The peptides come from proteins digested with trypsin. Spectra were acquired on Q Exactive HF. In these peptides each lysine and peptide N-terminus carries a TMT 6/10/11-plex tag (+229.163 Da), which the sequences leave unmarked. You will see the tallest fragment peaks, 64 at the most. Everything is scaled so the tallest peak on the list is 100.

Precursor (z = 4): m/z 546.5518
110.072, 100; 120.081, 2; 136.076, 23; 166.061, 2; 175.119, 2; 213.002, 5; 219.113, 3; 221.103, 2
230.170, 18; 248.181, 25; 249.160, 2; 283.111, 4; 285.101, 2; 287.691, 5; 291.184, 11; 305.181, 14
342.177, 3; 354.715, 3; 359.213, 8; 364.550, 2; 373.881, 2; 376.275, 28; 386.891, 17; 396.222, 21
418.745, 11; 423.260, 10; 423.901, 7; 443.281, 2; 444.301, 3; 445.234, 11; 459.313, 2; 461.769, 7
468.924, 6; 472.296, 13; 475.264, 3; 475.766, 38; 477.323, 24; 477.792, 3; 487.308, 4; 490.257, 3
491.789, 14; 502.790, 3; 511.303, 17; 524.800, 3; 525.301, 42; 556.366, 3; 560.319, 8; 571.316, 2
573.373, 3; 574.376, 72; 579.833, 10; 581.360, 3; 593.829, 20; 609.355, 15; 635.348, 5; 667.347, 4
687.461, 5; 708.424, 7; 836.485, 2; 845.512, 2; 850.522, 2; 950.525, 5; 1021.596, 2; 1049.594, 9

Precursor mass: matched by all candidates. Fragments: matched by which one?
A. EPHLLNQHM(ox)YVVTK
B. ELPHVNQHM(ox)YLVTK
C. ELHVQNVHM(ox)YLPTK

(C)
Per candidate, the matched b and y ions number 3 for A, 5 for B and 22 for C.

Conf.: 0.99
Marked peaks:
376.275 → y(1)
477.323 → y(2)
574.376 → y(3)
287.691 → y(3) 2+
687.461 → y(4)
850.522 → y(5)
359.213 → b(1)
472.296 → b(2)
609.355 → b(3)
305.181 → b(3) 2+
708.424 → b(4)
354.715 → b(4) 2+
836.485 → b(5)
418.745 → b(5) 2+
950.525 → b(6)
475.766 → b(6) 2+
1049.594 → b(7)
525.301 → b(7) 2+
593.829 → b(8) 2+
396.222 → b(8) 3+
667.347 → b(9) 2+
445.234 → b(9) 3+
459.313 → y(2)-H2O
556.366 → y(3)-H2O
444.301 → a(2)
581.360 → a(3)
1021.596 → a(7)
285.101 → internal-HM(ox)
342.177 → internal-VQN
110.072 → immonium H
136.076 → immonium Y
230.170 → whole tag